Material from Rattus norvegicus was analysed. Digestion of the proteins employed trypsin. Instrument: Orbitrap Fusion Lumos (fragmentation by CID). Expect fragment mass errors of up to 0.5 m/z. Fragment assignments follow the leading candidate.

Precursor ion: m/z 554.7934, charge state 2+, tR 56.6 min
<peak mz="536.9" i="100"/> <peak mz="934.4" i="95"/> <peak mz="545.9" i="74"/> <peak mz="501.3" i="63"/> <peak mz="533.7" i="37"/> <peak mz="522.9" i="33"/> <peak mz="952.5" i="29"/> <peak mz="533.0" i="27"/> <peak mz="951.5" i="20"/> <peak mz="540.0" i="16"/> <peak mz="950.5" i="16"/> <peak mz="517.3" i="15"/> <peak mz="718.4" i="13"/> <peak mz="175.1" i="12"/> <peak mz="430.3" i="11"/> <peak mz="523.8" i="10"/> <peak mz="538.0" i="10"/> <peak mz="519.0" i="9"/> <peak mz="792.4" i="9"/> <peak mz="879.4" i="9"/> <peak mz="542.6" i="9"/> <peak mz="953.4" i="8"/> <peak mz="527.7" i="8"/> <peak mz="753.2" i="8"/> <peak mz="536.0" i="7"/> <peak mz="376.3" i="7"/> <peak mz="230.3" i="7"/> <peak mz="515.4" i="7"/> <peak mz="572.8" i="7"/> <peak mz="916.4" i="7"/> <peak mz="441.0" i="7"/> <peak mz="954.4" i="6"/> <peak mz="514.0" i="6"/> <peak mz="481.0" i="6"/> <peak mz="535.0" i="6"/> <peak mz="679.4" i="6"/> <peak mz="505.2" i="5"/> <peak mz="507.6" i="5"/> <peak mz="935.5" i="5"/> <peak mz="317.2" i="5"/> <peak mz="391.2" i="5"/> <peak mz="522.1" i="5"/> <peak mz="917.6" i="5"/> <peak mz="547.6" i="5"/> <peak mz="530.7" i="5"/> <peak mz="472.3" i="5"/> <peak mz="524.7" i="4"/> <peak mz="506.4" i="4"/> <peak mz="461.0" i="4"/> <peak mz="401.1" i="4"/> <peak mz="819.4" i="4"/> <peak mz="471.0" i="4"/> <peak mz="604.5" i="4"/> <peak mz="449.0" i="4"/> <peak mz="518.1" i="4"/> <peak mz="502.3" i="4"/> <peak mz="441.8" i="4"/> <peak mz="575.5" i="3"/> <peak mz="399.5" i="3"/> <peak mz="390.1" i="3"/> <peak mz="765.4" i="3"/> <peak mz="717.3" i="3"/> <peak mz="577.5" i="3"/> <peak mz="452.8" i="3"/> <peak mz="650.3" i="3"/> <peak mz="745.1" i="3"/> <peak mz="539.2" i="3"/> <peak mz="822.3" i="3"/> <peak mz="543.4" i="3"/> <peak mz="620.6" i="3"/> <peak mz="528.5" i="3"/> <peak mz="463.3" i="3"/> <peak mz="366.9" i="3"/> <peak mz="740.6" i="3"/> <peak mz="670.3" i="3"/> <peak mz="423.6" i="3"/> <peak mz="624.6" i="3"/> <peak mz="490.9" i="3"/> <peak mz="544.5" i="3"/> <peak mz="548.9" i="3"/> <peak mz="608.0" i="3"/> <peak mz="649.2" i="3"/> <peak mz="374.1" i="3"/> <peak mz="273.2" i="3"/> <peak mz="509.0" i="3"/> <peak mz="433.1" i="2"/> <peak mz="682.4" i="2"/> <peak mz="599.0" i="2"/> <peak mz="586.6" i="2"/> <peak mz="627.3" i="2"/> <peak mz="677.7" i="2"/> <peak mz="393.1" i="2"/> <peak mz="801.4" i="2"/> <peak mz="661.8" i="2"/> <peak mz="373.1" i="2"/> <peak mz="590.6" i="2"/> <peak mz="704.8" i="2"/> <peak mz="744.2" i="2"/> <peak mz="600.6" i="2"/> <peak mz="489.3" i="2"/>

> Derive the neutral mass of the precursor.
Take the m/z, subtract 1.00728, multiply what remains by 2, and you get 1107.572 Da.

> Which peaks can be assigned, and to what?
175.1 y1 +R, 391.2 y3 +TD, 505.2 y4 +N, 792.4 y7 +LSS, 317.2 b1 +(tmt)-S, 430.3 b2 +L, 517.3 b3 +S, 718.4 b5 +SN, 819.4 b6 +T, 934.4 b7 +D, 373.1 y3-H2O, 374.1 y3-NH3, 801.4 b6-H2O, 916.4 b7-H2O, 489.3 a3, 545.9 p-H2O²⁺, 917.6 b7-H2O isotope, 935.5 b7 isotope

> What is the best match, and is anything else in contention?
(tmt)-SLSSNTDR
Probability correct: 0.98

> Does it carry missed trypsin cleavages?
No missed sites.

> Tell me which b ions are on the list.
b1, b2, b3, b5, b6 and b7.

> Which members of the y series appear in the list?
y1, y3, y4 and y7.